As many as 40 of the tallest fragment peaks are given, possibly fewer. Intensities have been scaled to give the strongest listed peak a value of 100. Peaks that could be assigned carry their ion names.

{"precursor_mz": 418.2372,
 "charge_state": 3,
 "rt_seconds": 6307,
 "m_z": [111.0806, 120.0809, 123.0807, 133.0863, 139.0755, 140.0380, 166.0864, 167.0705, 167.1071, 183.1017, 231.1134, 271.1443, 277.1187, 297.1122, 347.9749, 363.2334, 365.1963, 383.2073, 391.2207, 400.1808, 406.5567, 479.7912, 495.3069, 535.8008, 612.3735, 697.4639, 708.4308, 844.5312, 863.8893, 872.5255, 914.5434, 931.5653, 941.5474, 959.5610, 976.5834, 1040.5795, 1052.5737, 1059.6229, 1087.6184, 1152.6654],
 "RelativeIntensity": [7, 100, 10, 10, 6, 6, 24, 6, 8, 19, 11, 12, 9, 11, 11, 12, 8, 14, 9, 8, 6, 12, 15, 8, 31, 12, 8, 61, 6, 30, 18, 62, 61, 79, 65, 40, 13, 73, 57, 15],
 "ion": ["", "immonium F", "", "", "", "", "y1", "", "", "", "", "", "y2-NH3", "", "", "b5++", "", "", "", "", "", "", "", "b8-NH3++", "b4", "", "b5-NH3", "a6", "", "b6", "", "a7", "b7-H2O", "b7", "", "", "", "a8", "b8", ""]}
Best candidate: RWIRLFSQF
Conf.: 0.99
PTMs: none; Theoretical neutral mass: 1251.6877 Da; Precursor error: +1.7 ppm; Protein match: Protein-lysine N-trimethyltransferase SMYD5 (SMYD5, Q6GMV2); Residues: 185-193; Species: Homo sapiens; Residues the ladder does not order: R1-R4

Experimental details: Species of origin: Homo sapiens. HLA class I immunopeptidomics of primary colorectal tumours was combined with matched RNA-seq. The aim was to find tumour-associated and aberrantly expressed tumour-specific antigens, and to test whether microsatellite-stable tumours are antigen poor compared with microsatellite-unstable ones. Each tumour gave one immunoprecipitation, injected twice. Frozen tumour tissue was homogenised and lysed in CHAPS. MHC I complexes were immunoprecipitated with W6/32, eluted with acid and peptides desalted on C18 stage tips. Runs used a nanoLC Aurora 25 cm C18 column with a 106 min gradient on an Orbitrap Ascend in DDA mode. Conditions of this sample: material: primary tumor tissue (large intestine); clinical group: colorectal adenocarcinoma; extract: HLA class I peptides (W6/32 immunoprecipitation). Enzyme field: none; sample not digested. Mass spectrometer: Orbitrap Ascend.